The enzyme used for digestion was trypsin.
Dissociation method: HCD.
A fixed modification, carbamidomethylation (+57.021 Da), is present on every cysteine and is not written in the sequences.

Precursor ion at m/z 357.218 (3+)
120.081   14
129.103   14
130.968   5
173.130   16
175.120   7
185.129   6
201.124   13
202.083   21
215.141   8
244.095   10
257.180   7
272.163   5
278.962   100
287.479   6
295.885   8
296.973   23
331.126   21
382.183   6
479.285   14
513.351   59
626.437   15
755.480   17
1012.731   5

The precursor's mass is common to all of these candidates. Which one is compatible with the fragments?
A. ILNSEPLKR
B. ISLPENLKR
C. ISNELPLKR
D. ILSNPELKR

ISNELPLKR, labeled C.

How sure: very high, 99%
Peak assignments:
175.120: y1 +R
513.351: y4 +PLK
257.180: y4++
626.437: y5 +L
755.480: y6 +E
201.124: b2 +IS
173.130: a2
331.126: int. SNE